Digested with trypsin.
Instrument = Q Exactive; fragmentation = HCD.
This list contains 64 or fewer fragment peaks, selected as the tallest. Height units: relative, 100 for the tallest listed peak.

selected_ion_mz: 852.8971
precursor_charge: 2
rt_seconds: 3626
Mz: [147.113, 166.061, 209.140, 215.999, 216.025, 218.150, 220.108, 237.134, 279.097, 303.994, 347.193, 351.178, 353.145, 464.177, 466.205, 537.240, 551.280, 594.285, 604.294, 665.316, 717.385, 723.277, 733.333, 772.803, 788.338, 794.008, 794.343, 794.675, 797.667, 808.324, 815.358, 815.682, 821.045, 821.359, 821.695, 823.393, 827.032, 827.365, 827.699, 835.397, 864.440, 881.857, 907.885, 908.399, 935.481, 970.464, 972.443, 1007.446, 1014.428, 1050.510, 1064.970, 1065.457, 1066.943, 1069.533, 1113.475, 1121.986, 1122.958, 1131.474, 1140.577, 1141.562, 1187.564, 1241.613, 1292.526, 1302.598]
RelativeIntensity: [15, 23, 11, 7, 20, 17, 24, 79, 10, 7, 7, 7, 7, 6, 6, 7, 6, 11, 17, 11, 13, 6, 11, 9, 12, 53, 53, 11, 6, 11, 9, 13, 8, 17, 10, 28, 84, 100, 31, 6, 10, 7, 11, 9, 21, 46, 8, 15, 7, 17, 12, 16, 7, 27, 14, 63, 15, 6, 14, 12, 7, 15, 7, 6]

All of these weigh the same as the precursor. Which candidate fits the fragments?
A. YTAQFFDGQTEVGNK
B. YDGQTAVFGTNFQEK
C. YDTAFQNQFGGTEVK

B
Match counts for b and y ions: 1 for A, 9 for B and 2 for C.

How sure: secure
Explained peaks: 147.113 = y1 | 279.097 = b2 | 464.177 = b4 | 551.280 = y4 | 823.393 = y7 | 970.464 = y8 | 1069.533 = y9 | 1140.577 = y10 | 1241.613 = y11